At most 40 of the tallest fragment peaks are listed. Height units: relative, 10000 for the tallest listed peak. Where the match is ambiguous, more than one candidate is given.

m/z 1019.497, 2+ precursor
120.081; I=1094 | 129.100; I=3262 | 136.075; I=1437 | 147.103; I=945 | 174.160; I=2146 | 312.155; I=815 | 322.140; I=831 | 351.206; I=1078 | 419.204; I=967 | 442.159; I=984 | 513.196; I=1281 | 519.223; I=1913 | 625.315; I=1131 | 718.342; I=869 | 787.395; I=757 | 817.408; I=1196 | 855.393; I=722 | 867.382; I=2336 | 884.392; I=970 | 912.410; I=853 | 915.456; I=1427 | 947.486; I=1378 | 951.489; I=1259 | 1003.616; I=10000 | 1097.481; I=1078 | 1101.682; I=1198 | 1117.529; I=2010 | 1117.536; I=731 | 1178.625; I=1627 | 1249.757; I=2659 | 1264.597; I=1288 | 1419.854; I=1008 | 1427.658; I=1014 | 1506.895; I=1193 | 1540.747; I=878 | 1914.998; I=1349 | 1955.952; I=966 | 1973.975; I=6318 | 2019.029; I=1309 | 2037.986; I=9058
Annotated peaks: 351.206 y3 +FGK | 419.204 b3 +RFD | 1117.529 b10 | 1264.597 b11 +F | 1427.658 b12 +Y | 1540.747 b13 +L | 2037.986 p | 120.081 imm(F) | 136.075 imm(Y)
Peptide call: RFDNPSVVSDFYLM[+15.9949]FGK (0.90)
Modifications: oxidation on M14
Molecular formula: C94H136N22O27S
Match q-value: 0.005
Order taken from the database: R1-D3, N4-D10, F15-K17

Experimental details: Peptides were generated by digestion with trypsin.